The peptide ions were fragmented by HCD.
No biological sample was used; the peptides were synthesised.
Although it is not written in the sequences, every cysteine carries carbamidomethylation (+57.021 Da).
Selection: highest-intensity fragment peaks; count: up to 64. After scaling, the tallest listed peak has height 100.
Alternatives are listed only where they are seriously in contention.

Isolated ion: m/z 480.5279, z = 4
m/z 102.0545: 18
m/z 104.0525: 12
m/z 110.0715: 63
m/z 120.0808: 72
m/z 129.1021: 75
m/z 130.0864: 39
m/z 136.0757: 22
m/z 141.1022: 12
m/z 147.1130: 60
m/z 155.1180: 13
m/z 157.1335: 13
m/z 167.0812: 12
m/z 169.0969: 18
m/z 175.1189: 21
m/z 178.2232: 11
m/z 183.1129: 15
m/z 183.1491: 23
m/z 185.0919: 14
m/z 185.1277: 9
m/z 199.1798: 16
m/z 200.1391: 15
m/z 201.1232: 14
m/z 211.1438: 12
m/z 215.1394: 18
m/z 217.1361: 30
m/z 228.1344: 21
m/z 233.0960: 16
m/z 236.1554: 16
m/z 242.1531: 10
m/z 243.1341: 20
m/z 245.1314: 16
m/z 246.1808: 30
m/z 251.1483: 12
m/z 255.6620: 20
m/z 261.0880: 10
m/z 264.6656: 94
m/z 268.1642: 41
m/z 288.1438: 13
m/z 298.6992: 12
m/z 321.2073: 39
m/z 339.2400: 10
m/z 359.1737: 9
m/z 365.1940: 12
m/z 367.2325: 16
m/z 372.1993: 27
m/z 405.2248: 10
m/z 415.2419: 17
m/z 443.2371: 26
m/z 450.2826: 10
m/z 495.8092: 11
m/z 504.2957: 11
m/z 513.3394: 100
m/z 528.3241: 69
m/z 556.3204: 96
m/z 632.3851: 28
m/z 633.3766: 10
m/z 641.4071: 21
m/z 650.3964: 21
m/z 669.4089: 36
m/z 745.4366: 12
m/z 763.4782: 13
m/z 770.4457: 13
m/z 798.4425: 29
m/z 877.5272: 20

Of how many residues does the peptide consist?
18 residues long.

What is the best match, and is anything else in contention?
GGTRALLEMLNLHPAVVK (confidence 0.99)

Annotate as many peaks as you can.
E immonium: 102.0545
M immonium: 104.0525
H immonium: 110.0715
y1-H2O: 129.1021
y1-NH3: 130.0864
y1: 147.1130
y2: 246.1808
internal PAV: 268.1642
internal MLN: 359.1737
internal NLH: 365.1940
internal PAVV: 367.2325
b4: 372.1993
internal HPAV: 405.2248
a5: 415.2419
b5: 443.2371
y9++: 495.8092
y5: 513.3394
a6: 528.3241
b6: 556.3204
y6-NH3: 633.3766
a7: 641.4071
y6: 650.3964
b7: 669.4089
y7: 763.4782
b8: 798.4425
y8: 877.5272

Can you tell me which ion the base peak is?
The ion observed at m/z 513.3394 is y5. It represents the last 5 residues (PAVVK), charge 1+.

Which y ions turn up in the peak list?
y1, y2, y5, y6, y7, y8 and y9.

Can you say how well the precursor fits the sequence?
Calculation gives m/z 480.5278, hence an error of +0.1 ppm.